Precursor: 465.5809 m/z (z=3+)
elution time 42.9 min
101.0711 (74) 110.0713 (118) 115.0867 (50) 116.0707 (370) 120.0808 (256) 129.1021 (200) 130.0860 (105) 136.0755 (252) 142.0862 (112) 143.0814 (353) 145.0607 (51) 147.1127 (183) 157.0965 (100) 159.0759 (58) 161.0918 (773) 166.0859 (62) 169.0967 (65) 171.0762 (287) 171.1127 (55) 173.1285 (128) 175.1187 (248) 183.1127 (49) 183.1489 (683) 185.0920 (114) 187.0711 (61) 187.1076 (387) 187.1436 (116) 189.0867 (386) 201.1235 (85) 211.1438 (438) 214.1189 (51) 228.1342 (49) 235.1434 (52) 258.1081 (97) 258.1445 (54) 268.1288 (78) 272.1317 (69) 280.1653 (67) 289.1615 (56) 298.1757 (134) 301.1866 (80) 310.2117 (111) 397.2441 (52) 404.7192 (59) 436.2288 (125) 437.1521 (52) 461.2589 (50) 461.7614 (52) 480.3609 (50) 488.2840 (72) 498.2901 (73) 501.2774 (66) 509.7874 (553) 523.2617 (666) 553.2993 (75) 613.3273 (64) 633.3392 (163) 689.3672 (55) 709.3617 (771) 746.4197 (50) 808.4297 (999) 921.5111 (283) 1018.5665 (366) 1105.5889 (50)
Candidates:
  TSTSPIVK[Carboxymethyl]SFNR (0.75)
Peak labels: {"808.4297": "y6", "161.0918": "a2", "709.3617": "y5", "183.1489": "int. PI-28", "523.2617": "y4", "509.7874": "y8(2+)", "211.1438": "int. PI", "189.0867": "b2", "1018.5665": "y8", "171.0762": "b2-18", "921.5111": "y7", "120.0808": "imm. F", "175.1187": "y1", "298.1757": "int. SPI", "436.2288": "y3", "185.0920": "int. SP", "310.2117": "int. PIV", "157.0965": "int. SP-28", "553.2993": "y9(2+)", "272.1317": "y2-17", "280.1653": "int. SPI-18", "501.2774": "y8-17(2+)", "404.7192": "y6(2+)", "289.1615": "y2", "397.2441": "int. SPIV", "461.7614": "y7(2+) iso1", "461.2589": "y7(2+)", "1105.5889": "y9"}

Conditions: Organism(s): Drosophila melanogaster. Digestion: trypsin. MS2 spectra: HCD, acquired on Q Exactive.